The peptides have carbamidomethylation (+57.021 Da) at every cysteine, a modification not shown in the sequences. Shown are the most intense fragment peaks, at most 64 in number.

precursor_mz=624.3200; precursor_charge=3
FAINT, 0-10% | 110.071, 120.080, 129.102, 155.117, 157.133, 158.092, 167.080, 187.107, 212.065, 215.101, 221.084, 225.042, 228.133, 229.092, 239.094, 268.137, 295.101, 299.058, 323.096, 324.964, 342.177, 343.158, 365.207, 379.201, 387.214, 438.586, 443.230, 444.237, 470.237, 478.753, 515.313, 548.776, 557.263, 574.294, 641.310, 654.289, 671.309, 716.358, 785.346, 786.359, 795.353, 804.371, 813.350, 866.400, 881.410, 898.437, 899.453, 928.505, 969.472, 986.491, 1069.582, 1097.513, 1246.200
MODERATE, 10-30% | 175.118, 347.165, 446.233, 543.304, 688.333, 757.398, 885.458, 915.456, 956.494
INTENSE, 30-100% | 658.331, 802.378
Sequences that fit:
  RVMGVDVQALNNQVGDR (prob. 0.99)
Elemental formula: C76H131N27O26S
Calculated monoisotopic mass: 1869.9479 Da
Precursor error: -5.2 ppm
Measured neutral mass: 1869.938 Da
Residues whose order the peaks leave open: R1-M3, G15-D16
Peaks accounted for:
  120.080 b2-NH3^2
  158.092 y1-NH3
  175.118 y1
  187.107 int(VD-CO)
  215.101 int(VD)
  228.133 int(VQ)
  229.092 int(NN)
  342.177 int(LNN)
  343.158 int(DVQ)
  347.165 y3
  379.201 b7^2
  387.214 b3
  443.230 b8^2
  444.237 b4
  446.233 y4
  470.237 b9-NH3^2
  478.753 b9^2
  515.313 a5
  543.304 b5
  548.776 y10-H2O^2
  557.263 y5-NH3
  574.294 y5
  641.310 b6-NH3
  658.331 b6
  671.309 y6-NH3
  688.333 y6
  757.398 b7
  785.346 y7-NH3
  802.378 y7
  885.458 b8
  898.437 y8-NH3
  915.456 y8
  956.494 b9
  969.472 y9-NH3
  986.491 y9
  1069.582 b10

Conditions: Species: Homo sapiens. Fragmentation = HCD.